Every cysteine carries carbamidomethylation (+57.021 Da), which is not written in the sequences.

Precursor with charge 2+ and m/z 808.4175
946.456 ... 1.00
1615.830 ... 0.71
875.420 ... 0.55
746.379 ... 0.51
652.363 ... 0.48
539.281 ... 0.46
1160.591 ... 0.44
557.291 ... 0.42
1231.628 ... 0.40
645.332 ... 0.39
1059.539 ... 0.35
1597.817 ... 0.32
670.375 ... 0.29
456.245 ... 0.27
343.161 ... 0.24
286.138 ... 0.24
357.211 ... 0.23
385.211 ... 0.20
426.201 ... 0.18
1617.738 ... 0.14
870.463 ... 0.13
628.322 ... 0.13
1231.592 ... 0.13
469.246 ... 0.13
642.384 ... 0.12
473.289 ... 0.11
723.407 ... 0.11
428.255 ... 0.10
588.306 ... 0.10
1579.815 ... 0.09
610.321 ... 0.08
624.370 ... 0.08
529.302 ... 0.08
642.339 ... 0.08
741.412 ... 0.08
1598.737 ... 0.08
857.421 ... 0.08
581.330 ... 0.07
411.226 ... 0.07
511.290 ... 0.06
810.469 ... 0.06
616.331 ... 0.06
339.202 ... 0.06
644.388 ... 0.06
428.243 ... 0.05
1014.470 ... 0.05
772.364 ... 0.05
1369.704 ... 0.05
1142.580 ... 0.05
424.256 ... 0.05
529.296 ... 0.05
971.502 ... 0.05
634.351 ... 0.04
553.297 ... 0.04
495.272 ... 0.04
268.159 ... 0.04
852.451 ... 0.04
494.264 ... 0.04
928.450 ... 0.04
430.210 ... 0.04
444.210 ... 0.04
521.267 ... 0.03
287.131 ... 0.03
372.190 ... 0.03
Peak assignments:
mz,ion
473.289,y(4)
588.306,y(5) +D
645.332,y(6) +G
746.379,y(7) +T
875.420,y(8) +E
946.456,y(9) +A
1059.539,y(10) +I
1160.591,y(11) +T
1231.628,y(12) +A
286.138,b(3) +IDG
385.211,b(4) +V
456.245,b(5) +A
557.291,b(6) +T
670.375,b(7) +I
741.412,b(8) +A
870.463,b(9) +E
971.502,b(10) +T
857.421,y(8)-H2O
928.450,y(9)-H2O
521.267,y(10)-H2O++
1142.580,y(11)-H2O
1369.704,y(14)-H2O
539.281,b(6)-H2O
652.363,b(7)-H2O
723.407,b(8)-H2O
852.451,b(9)-H2O
357.211,a(4)
529.296,a(6)
642.384,a(7)
1615.830,precursor
343.161,DQV internal
ID: IDGVATIAETGDQVAR (prob. 99%)
Chemical formula: C67H114N20O26
Calculated mass: 1614.8213 Da
Precursor mass error: -0.5 ppm
Explained intensity: 76%
Backbone bonds with an ion: 10 of 15
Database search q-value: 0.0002
Species: Caulobacter vibrioides
Residues whose order the peaks leave open: I1-G3, Q13-R16

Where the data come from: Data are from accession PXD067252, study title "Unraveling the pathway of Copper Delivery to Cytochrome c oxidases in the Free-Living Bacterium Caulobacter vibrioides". The analysed material came from Caulobacter vibrioides NA1000. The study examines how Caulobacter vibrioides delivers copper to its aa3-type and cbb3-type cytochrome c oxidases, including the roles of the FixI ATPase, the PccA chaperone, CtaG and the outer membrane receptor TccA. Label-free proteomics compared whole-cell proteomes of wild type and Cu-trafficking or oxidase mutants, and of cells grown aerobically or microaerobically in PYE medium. The sample: strain: NA1000; material: whole cells. Digested with trypsin. The instrument used was timsTOF Pro.